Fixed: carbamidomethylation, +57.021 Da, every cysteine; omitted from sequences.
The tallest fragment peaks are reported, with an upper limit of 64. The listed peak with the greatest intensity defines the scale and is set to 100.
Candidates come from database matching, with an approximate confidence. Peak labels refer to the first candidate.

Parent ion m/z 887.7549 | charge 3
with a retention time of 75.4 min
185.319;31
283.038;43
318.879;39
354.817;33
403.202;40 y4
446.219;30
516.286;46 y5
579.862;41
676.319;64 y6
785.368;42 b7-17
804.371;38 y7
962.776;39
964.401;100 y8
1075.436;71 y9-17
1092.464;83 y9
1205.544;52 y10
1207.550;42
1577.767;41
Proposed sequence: IGDTWTKPDASGQVLQCQCLGNGR
Confidence in the match: 90%
Theoretical neutral mass: 2660.2435 Da; Intensity explained: 61%; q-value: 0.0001; Neutral mass: 2660.243 Da; Order not fixed by the main ion series: I1-V14, G21-R24

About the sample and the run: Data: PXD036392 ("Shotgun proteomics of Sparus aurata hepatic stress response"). Sample source (organism): Sparus aurata. The sample: material: liver; trial: net handling; time: 45 days. Enzyme: trypsin. The experiment used Q Exactive as its mass spectrometer.